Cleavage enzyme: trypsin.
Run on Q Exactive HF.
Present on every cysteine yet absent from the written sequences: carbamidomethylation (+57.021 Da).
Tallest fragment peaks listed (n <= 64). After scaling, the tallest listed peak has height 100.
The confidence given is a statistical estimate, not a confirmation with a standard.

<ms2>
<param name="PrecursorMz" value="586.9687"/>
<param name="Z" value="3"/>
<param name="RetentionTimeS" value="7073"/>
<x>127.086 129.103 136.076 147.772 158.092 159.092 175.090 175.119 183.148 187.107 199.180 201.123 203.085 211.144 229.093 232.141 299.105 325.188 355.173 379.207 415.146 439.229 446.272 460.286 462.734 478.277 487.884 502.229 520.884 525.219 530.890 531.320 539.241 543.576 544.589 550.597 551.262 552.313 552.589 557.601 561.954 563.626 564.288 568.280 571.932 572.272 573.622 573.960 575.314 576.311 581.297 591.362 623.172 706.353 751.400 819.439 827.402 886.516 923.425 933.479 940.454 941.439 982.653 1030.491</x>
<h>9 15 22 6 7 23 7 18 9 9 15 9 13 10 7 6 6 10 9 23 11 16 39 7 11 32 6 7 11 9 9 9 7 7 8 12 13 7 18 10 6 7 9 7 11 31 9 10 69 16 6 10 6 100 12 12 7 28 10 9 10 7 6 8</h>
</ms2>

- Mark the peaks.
  158.092 y1-NH3
159.092 imm. W
175.119 y1
187.107 b2
325.188 int PLN
355.173 b3-H2O
439.229 int PLNN
446.272 y4
502.229 b4
552.313 int PLNNL
575.314 y5
706.353 y6
819.439 y7
923.425 b8-NH3
933.479 y8
940.454 b8
1030.491 y9-NH3

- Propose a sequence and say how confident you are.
  VSWEPLNNLMEGLTR
Confidence: firm

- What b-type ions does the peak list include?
  b2, b4 and b8.

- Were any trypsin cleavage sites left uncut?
  No missed cleavages.

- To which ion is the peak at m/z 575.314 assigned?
  For m/z 575.314, the assignment is y5: the last 5 residues (EGLTR), charge 1+.